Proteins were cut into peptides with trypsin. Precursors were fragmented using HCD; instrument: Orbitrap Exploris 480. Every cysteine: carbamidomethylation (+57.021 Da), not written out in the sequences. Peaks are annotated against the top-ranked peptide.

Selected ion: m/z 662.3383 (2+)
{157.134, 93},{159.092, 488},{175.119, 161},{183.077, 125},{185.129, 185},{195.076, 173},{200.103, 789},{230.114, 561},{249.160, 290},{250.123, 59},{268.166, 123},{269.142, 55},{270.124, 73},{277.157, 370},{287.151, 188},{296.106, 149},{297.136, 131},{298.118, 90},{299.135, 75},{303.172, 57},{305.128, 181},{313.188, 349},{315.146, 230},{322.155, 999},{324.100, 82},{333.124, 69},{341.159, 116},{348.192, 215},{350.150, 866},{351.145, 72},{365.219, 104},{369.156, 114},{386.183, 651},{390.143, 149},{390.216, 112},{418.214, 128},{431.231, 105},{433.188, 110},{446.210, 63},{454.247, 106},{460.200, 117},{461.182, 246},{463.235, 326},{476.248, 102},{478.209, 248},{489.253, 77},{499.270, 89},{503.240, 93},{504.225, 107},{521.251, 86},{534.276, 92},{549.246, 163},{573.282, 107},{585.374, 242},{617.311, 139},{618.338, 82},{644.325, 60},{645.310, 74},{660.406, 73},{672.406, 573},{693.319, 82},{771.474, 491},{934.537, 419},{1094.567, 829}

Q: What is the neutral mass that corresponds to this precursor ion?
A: Taking the proton mass 1.00728 off the m/z and then multiplying by 2 gives 1322.662 Da.

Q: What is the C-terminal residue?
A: Arginine, symbol R.

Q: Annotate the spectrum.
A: 175.119: y1 | 585.374: y5 | 672.406: y6 | 771.474: y7 | 934.537: y8 | 1094.567: y9 | 230.114: b2 | 390.143: b3

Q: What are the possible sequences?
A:
#1 TQCYVSPVTIR, firm

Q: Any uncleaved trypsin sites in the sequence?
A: No site was missed.

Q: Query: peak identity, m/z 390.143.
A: The signal at m/z 390.143 corresponds to b3, namely the first 3 residues (TQC), charge 1+.

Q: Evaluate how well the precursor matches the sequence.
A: Computed m/z 662.3399, giving -2.4 ppm error.

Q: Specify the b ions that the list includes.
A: b2 and b3.